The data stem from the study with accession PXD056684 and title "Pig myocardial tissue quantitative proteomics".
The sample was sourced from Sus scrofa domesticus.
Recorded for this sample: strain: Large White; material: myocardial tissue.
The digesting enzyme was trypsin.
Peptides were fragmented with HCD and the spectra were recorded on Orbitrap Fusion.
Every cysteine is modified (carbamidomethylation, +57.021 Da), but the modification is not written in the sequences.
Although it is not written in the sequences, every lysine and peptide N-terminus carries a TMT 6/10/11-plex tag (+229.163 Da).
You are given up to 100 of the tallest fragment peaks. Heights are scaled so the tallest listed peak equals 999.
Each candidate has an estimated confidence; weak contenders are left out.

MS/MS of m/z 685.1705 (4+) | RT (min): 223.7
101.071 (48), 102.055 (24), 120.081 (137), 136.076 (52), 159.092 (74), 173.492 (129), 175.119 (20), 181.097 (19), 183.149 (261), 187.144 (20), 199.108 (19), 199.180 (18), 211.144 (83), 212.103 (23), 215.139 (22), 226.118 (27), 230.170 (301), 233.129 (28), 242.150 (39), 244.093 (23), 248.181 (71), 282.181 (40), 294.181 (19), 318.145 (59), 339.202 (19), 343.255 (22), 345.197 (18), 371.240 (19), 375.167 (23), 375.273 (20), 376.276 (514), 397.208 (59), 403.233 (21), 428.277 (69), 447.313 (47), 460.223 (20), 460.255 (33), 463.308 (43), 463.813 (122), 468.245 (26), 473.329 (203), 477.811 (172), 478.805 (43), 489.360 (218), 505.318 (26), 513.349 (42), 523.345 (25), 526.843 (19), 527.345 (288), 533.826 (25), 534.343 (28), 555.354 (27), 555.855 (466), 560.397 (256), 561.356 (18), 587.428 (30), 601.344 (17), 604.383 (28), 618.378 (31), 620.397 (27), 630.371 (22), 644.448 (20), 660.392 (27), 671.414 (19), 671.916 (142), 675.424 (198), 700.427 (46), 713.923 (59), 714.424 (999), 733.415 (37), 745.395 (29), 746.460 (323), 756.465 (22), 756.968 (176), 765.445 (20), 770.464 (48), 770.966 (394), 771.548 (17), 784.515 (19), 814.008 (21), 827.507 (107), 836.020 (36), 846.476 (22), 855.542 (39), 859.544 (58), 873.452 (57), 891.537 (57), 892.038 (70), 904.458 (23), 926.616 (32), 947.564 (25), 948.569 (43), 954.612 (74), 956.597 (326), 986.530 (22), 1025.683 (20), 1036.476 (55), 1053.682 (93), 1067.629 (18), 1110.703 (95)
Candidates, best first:
- KGPNVVGPYGLLQPIADALK [99%]
Modifications: only the fixed ones | Formula: C119[13C]12H216N27[15N]3O32 | Precursor error: +0.7 ppm | Bonds covered: 17 of 19 | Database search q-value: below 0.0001 | Measured neutral mass: 2736.653 Da | Order not fixed by the main ion series: P3-N4, Y9-G10
Annotated peaks:
101.071  Q immonium
136.076  Y immonium
183.149  int(PI-CO)
211.144  int(PI)
212.103  int(PN)
226.118  int(QP)
230.170  intact tag
242.150  int(LQ)
282.181  int(PIA)
318.145  int(GPY)
339.202  int(LQP)
375.167  int(GPYG)
376.276  y1
397.208  int(PIAD)
428.277  b4++
468.245  int(PIADA)
477.811  b5++
478.805  y7++
489.360  y2
527.345  b6++
533.826  y8-H2O++
555.855  b7++
560.397  y3
587.428  b1
604.383  b8++
644.448  b2
675.424  y4
714.424  b10++
746.460  y5
770.966  b11++
827.507  b12++
855.542  b4
859.544  y6
891.537  b13++
892.038  b13++ 13C
926.616  a5
954.612  b5
956.597  y7
1025.683  a6
1053.682  b6
1067.629  y8-NH3
1110.703  b7